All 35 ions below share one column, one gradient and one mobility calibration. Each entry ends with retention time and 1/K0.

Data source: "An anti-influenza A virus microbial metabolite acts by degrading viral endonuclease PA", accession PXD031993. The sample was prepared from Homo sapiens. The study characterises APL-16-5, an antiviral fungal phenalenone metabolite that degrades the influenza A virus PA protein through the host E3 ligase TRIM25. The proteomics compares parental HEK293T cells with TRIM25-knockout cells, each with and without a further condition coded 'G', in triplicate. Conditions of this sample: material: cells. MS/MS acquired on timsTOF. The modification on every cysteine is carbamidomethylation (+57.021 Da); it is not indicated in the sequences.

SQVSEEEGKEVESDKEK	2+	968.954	7.7	1.144
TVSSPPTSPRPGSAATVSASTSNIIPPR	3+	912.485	40.2	1.094
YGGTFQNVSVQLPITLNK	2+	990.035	73.8	1.195
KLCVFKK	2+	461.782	9.6	0.815
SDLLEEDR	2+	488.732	21.9	0.836
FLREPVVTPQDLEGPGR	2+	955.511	49.5	1.159
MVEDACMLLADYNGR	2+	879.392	61.9	1.097
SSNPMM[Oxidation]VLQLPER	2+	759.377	52.0	1.024
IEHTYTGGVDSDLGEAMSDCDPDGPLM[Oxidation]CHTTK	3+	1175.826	46.4	1.153
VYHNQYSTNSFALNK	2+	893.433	28.9	1.117
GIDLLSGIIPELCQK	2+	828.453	86.1	1.079
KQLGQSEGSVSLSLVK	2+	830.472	36.7	1.091
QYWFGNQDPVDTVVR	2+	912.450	65.3	1.127
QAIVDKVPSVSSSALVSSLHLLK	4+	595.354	71.0	0.953
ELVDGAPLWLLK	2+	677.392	82.0	0.964
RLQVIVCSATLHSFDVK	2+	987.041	50.7	1.214
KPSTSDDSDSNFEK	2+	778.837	7.8	1.030
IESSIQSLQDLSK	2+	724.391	42.6	1.022
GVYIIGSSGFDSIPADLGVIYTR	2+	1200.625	86.4	1.314
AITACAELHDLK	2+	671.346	31.3	1.024
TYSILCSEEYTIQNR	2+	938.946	54.0	1.149
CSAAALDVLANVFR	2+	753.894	84.3	1.052
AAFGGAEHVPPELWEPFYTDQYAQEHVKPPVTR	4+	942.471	66.9	1.124
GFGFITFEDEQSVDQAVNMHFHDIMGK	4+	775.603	82.0	0.969
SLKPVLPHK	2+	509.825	14.8	0.876
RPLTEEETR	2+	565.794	7.6	0.897
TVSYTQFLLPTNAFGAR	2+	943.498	80.2	1.144
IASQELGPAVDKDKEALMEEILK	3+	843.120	66.6	1.014
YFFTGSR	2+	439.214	33.6	0.796
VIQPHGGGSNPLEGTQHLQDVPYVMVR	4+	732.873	55.4	1.024
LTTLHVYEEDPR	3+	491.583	30.1	0.803
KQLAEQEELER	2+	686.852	13.3	0.988
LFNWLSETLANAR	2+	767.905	81.6	1.042
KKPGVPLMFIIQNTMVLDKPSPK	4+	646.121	72.5	0.886
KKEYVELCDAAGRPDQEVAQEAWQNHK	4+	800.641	34.3	1.034